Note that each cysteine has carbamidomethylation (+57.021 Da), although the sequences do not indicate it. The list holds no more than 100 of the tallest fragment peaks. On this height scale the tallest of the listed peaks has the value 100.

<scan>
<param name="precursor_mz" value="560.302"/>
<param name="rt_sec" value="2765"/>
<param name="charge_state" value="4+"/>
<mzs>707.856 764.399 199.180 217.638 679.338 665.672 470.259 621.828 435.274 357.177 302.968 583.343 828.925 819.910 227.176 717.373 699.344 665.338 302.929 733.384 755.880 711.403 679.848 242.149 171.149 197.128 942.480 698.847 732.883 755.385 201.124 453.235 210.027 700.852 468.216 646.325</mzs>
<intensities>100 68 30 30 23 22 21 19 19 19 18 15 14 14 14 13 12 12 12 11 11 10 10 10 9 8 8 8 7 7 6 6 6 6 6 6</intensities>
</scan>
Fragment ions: 707.86 is y12++ | 764.40 is y13++ | 199.18 is a2 | 679.34 is y11++ | 665.67 is b17+++ | 470.26 is b4 | 621.83 is y10++ | 435.27 is y7++ | 357.18 is internal LQD | 583.34 is b5 | 819.91 is y14-NH3++ | 227.18 is b2 | 699.34 is y12-NH3++ | 755.88 is y13-NH3++ | 711.40 is b6 | 242.15 is internal LQ | 942.48 is y16++ | 698.85 is y12-H2O++ | 755.39 is y13-H2O++ | 453.24 is y11+++
Assignment: LLQDLQLGDEEDARKRNPK 99%
Mods: none; Elemental formula: C94H160N30O33; Theoretical neutral mass: 2237.1764 Da; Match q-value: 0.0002; Protein match: Ribosome biogenesis protein BMS1 homolog (BMS1, Q14692); Precursor neutral mass: 2237.179 Da; Order not fixed by the main ion series: E10-D12, A13-N17, P18-K19

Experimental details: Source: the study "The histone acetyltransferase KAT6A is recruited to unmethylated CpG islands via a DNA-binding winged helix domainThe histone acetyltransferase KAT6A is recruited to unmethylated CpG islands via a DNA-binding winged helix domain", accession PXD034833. The material is from Homo sapiens. Conditions of this sample: strain: HEK293; material: cells; extract: FLAG immunoprecipitation. Cleaved with trypsin. Fragment spectra were generated by HCD and measured on Q Exactive HF.